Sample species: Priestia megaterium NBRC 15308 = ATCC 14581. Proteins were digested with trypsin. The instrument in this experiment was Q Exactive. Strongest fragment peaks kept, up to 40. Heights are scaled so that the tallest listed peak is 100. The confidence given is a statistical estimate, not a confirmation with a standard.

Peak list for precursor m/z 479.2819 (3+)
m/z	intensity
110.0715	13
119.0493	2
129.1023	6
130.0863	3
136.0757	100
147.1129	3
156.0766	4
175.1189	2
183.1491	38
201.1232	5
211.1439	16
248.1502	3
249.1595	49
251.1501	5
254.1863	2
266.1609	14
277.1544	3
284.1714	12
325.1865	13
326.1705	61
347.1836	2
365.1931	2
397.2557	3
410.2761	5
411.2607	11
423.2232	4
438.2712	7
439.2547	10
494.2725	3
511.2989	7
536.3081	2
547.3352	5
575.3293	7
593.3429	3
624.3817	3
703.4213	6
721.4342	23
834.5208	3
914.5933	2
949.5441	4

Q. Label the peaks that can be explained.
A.
  147.1129 y1
  284.1714 y2
  397.2557 y3
  511.2989 y4
  624.3817 y5
  721.4342 y6
  834.5208 y7
  949.5441 y8
  277.1544 b2
  129.1023 y1-H2O
  130.0863 y1-NH3
  266.1609 y2-H2O
  494.2725 y4-NH3
  249.1595 a2
  183.1491 int. PL-CO
  211.1439 int. PL
  251.1501 int. IH
  325.1865 int. PLN
  326.1705 int. PLD
  365.1931 int. NIH
  438.2712 int. IPLN
  439.2547 int. PLDI
  536.3081 int. PLDIP
  575.3293 int. PLNIH
  110.0715 immonium H
  136.0757 immonium Y

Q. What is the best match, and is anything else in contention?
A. {"LYPLDIPLNIHK": "99%"}

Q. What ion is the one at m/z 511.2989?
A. The annotation at m/z 511.2989 is y4, which stands for the last 4 residues (NIHK), charge 1+.

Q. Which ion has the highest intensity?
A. Peak at m/z 136.0757, assigned immonium Y: the immonium ion of tyrosine.

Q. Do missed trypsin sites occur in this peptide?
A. No missed cleavages.